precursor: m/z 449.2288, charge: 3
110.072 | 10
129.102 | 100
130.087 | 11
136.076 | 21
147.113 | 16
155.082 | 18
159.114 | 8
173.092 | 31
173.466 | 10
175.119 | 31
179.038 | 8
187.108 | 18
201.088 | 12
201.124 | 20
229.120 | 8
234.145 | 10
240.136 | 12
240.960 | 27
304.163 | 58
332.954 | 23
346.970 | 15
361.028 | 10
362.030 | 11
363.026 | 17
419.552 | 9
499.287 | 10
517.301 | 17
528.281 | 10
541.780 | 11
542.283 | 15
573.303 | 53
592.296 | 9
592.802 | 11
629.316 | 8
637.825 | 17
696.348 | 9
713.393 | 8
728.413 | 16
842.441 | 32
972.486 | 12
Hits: {"AEGVK(+58.01)IRDDER": "35%"}
Measured neutral mass: 1344.665 Da
Assigned peaks: 173.092 [a2]; 175.119 [y1]; 201.088 [b2]; 304.163 [y2]; 573.303 [y9²⁺]; 629.316 [y10-NH3²⁺]; 637.825 [y10²⁺]; 972.486 [y7-NH3]

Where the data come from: Organism(s): Homo sapiens. Recorded for this sample: material: immortalized podocytes, streptavidin pulldown; treatment: BioID bait Cdc42; genotype: wild type. Digest: trypsin. Instrument for these spectra: Orbitrap Fusion.